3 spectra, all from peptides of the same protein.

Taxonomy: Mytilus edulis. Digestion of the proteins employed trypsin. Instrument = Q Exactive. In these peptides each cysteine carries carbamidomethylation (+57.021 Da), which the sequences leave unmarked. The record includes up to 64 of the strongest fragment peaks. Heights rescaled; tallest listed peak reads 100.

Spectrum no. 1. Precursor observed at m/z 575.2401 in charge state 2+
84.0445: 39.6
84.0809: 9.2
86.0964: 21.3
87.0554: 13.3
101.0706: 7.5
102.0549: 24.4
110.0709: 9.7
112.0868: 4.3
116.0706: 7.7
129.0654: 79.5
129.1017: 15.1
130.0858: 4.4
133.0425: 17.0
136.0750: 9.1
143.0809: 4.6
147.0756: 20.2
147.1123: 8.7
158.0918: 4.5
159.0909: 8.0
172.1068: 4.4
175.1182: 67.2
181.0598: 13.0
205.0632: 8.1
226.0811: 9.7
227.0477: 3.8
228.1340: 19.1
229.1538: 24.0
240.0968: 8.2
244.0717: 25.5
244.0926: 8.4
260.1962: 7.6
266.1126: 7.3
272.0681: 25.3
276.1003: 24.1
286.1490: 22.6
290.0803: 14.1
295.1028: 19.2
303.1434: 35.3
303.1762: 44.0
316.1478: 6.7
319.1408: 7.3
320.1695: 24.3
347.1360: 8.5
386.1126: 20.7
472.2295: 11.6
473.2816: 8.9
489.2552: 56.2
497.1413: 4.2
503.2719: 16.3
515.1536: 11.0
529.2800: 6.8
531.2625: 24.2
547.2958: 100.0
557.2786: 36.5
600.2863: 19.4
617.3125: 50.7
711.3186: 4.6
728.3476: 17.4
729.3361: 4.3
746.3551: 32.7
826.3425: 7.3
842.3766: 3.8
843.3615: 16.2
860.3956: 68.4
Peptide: ECNEQWQR (0.99)
Peak identities:
  175.1182 y1
  303.1762 y2
  489.2552 y3
  617.3125 y4
  746.3551 y5
  860.3956 y6
  290.0803 b2
  158.0918 y1-NH3
  286.1490 y2-NH3
  472.2295 y3-NH3
  600.2863 y4-NH3
  728.3476 y5-H2O
  272.0681 b2-H2O
  386.1126 b3-H2O
  515.1536 b4-H2O
  102.0549 a1
  226.0811 internal NE-H2O
  244.0926 internal NE
  84.0445 E-H2O immonium
  87.0554 N immonium
  101.0706 Q immonium
  112.0868 R-NH3 immonium
  133.0425 C(cam) immonium
  159.0909 W immonium

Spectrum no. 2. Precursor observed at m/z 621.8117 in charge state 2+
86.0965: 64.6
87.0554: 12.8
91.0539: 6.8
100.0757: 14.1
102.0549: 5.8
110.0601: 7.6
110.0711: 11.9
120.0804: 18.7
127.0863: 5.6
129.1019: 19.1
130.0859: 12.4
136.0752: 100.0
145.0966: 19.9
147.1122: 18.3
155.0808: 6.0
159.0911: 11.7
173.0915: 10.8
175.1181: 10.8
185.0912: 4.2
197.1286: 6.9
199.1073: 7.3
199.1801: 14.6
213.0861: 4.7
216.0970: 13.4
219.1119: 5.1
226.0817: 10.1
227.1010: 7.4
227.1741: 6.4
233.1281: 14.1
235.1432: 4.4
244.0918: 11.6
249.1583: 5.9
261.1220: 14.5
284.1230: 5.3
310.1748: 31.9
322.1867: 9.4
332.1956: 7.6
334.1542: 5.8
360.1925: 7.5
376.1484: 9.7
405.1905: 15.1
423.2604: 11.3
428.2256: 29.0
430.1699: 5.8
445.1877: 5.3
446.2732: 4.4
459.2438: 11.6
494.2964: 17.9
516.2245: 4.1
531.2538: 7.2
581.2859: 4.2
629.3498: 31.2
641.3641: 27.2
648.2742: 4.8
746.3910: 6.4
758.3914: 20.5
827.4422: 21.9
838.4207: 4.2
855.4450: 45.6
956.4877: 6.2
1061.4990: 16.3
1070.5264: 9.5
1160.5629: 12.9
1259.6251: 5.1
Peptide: ATNEWFAIYK (0.99)
Peak identities:
  147.1122 y1
  310.1748 y2
  423.2604 y3
  494.2964 y4
  641.3641 y5
  827.4422 y6
  956.4877 y7
  1070.5264 y8
  173.0915 b2
  129.1019 y1-H2O
  130.0859 y1-NH3
  155.0808 b2-H2O
  145.0966 a2
  216.0970 internal TN
  219.1119 internal FA
  226.0817 internal NE-H2O
  244.0918 internal NE
  332.1956 internal FAI
  334.1542 internal WF
  405.1905 internal WFA
  430.1699 internal NEW
  86.0965 L/I immonium
  87.0554 N immonium
  102.0549 E immonium
  120.0804 F immonium
  136.0752 Y immonium
  159.0911 W immonium
Looks chimeric with: ILDPYVVGEEHYTVAR [z=3] - y1 175.1181, b2 227.1741, y4 446.2732, y6 746.3910, y9 1061.4990, y10 1160.5629

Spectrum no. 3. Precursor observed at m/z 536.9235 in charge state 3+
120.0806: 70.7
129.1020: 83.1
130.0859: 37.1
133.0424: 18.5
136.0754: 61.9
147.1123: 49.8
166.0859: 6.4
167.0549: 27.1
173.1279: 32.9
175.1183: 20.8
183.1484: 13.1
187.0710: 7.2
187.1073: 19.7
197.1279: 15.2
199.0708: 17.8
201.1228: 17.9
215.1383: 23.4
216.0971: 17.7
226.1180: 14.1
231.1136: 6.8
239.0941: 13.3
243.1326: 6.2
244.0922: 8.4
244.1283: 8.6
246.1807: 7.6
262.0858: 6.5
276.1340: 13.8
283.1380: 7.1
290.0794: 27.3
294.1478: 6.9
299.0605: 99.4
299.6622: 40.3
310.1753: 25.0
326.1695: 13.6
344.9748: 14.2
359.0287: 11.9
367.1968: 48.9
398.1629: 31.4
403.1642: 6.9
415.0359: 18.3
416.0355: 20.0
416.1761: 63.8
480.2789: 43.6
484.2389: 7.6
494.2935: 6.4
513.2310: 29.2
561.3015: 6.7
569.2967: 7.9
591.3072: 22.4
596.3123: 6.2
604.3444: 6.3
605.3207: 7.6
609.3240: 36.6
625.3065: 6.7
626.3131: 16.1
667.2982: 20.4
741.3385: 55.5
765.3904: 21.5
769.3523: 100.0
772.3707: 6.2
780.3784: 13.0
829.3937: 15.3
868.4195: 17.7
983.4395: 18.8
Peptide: GDKDPLDVCEIGYK (0.99)
Peak identities:
  147.1123 y1
  310.1753 y2
  367.1968 y3
  480.2789 y4
  609.3240 y5
  769.3523 y6
  868.4195 y7
  983.4395 y8
  416.1761 b4
  513.2310 b5
  626.3131 b6
  741.3385 b7
  129.1020 y1-H2O
  130.0859 y1-NH3
  591.3072 y5-H2O
  283.1380 b3-H2O
  398.1629 b4-H2O
  215.1383 internal EI-CO
  243.1326 internal EI
  244.1283 internal DK
  262.0858 internal CE-CO
  290.0794 internal CE
  326.1695 internal DPL
  403.1642 internal CEI
  133.0424 C(cam) immonium
  136.0754 Y immonium

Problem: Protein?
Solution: Inorganic pyrophosphatase (MEDL_43869, A0A8S3TC42).

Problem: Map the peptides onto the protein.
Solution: GDKDPLDVCEIGYK (132-145), ATNEWFAIYK (202-211), ECNEQWQR (239-246).

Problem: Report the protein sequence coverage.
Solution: Sequence coverage: 32/304 residues, 11%.